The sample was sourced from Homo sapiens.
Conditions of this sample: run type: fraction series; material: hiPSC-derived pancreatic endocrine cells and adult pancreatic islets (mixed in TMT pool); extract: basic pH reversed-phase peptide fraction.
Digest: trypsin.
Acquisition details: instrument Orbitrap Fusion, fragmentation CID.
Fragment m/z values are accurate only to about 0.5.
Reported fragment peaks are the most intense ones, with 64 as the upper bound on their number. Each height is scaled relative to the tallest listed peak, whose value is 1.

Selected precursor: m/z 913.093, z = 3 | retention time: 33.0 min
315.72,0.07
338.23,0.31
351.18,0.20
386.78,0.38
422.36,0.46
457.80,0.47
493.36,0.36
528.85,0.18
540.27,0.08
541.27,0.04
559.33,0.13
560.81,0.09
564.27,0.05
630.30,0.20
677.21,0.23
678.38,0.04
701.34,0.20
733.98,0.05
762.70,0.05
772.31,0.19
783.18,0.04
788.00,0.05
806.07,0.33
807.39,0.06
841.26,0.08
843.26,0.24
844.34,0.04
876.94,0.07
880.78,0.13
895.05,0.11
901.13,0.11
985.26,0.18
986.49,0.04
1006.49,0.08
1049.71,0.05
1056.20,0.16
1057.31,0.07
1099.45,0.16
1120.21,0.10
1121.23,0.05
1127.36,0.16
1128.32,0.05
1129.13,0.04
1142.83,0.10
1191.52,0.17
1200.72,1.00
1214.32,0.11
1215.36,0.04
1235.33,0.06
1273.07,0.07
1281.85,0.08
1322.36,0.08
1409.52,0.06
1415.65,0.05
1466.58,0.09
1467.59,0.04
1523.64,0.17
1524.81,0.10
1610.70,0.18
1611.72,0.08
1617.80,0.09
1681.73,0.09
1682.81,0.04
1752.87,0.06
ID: [+229.1629]-GGGSAAAAAAAAASGGSSDNSIEHSDYR
Confidence: 99%
Other candidates: nothing close
Formula: C107[13C]4H174N35[15N]O45 | Theoretical neutral mass: 2736.2538 Da | Matched intensity: 89% | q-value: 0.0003 | Protein: Pre-B-cell leukemia transcription factor 3 (PBX3, P40426) | Location: 126-153 | Taxon: Homo sapiens | Residues the ladder does not order: G1-A5, S21-E23, Y27-R28
Peak labels:
315.72,0.07 (?)
338.23,0.31 (y2+)
351.18,0.20 (b7++)
386.78,0.38 (b8++)
422.36,0.46 (b9++)
457.80,0.47 (b10++)
493.36,0.36 (b11++)
528.85,0.18 (b12++)
540.27,0.08 (y4+)
541.27,0.04 (?)
559.33,0.13 (b5+)
560.81,0.09 (y9++)
564.27,0.05 (?)
630.30,0.20 (b6+)
677.21,0.23 (y5+)
678.38,0.04 (y5+ isotope)
701.34,0.20 (b7+)
733.98,0.05 (y13++)
762.70,0.05 (y14++)
772.31,0.19 (b8+)
783.18,0.04 (?)
788.00,0.05 (?)
806.07,0.33 (y6+ or y15++)
807.39,0.06 (?)
841.26,0.08 (y16++)
843.26,0.24 (b9+)
844.34,0.04 (b9+ isotope)
876.94,0.07 (y17++)
880.78,0.13 (?)
895.05,0.11 (?)
901.13,0.11 (b21-H2O++)
985.26,0.18 (b11+)
986.49,0.04 (?)
1006.49,0.08 (y8+)
1049.71,0.05 (?)
1056.20,0.16 (?)
1057.31,0.07 (?)
1099.45,0.16 (b24++ or a13+)
1120.21,0.10 (y9+)
1121.23,0.05 (y9+ isotope)
1127.36,0.16 (b13+)
1128.32,0.05 (b13+ isotope)
1129.13,0.04 (?)
1142.83,0.10 (b25++)
1191.52,0.17 (b26-H2O++)
1200.72,1.00 (b26++)
1214.32,0.11 (b14+)
1215.36,0.04 (b14+ isotope)
1235.33,0.06 (y10+)
1273.07,0.07 (b27-H2O++)
1281.85,0.08 (?)
1322.36,0.08 (y11+)
1409.52,0.06 (y12+)
1415.65,0.05 (b17+)
1466.58,0.09 (y13+)
1467.59,0.04 (y13+ isotope)
1523.64,0.17 (y14+)
1524.81,0.10 (y14+ isotope)
1610.70,0.18 (y15+)
1611.72,0.08 (y15+ isotope)
1617.80,0.09 (b19+)
1681.73,0.09 (y16+)
1682.81,0.04 (y16+ isotope)
1752.87,0.06 (y17+)